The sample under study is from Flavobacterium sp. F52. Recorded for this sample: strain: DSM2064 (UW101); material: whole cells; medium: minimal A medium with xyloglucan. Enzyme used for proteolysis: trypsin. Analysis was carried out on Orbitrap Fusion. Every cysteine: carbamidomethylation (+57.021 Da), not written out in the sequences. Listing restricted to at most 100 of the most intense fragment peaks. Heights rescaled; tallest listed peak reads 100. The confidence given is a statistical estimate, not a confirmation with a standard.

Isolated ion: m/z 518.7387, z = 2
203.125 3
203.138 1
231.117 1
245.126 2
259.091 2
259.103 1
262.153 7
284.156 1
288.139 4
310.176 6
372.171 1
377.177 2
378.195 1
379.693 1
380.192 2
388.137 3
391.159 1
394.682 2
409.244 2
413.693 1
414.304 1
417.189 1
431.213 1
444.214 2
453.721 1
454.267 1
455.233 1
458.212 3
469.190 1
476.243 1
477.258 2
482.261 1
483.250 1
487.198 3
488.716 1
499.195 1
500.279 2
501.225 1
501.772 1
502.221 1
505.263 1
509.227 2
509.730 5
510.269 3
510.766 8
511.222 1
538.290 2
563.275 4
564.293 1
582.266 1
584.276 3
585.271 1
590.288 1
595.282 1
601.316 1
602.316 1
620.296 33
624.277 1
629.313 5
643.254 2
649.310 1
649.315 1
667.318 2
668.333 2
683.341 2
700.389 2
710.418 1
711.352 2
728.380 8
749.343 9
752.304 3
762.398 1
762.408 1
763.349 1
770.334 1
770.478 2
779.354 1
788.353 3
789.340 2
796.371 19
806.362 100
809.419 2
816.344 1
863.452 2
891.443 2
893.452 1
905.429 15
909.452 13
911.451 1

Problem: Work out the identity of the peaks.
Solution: y2 +SR (262.153), y3 +D (377.177), y4 +V (476.243), y5 +S (563.275), y6 +G (620.296), y7 +E (749.343), y8 +G (806.362), y9 +V (905.429), b2 +MV (231.117), b3 +G (288.139), b4 +E (417.189), y2-NH3 (245.126), y8-H2O (788.353), y8-NH3 (789.340), y8-H2O 2+ (394.682), y9-H2O 2+ (444.214), a2 (203.125), parent-H2O 2+ (509.730)

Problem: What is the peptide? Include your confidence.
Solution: MVGEGSVDSR
Confidence: 99%